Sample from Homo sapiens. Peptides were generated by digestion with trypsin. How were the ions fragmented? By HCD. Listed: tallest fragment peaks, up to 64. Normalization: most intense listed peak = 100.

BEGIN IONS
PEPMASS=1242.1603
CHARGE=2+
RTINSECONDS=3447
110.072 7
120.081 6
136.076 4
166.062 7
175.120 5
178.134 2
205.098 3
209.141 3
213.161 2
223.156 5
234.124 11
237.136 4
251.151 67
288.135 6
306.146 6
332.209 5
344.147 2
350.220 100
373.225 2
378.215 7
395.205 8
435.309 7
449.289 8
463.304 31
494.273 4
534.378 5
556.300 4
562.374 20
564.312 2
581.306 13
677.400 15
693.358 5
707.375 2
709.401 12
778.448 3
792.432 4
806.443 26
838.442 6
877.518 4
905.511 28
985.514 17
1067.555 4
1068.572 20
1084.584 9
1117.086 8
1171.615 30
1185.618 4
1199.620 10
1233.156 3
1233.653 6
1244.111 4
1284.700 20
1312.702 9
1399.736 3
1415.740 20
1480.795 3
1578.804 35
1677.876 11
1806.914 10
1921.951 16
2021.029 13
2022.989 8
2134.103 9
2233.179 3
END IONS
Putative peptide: LHVIVDEVYMLSVFEKSVGYR
Chance of being right: 99%
Calculated monoisotopic mass: 2482.2930 Da
Intensity explained: 90%
Source protein: 1-aminocyclopropane-1-carboxylate synthase-like protein 1 (ACCS, Q96QU6)
Organism: Homo sapiens
Ion assignments: 175.120 -> y_1; 395.205 -> y_3; 494.273 -> y_4; 581.306 -> y_5; 709.401 -> y_6; 838.442 -> y_7; 985.514 -> y_8; 1084.584 -> y_9; 1171.615 -> y_10; 1284.700 -> y_11; 1415.740 -> y_12; 1578.804 -> y_13; 1677.876 -> y_14; 1806.914 -> y_15; 1921.951 -> y_16; 2021.029 -> y_17; 2134.103 -> y_18; 1067.555 -> y_18 2+; 2233.179 -> y_19; 1117.086 -> y_19 2+; 1185.618 -> y_20 2+; 251.151 -> b_2; 350.220 -> b_3; 463.304 -> b_4; 562.374 -> b_5; 677.400 -> b_6; 806.443 -> b_7; 905.511 -> b_8; 1068.572 -> b_9; 1199.620 -> b_10; 1312.702 -> b_11; 1399.736 -> b_12; 332.209 -> b_3-H2O; 1480.795 -> b_13-H2O; 223.156 -> a_2; 435.309 -> a_4; 534.378 -> a_5; 778.448 -> a_7; 877.518 -> a_8; 1233.156 -> prec-H2O 2+; 1233.653 -> prec-NH3 2+; 209.141 -> int. HV-CO; 213.161 -> int. VI; 237.136 -> int. HV; 344.147 -> int. VDE; 449.289 -> int. HVIV; 110.072 -> imm(H); 120.081 -> imm(F); 136.076 -> imm(Y)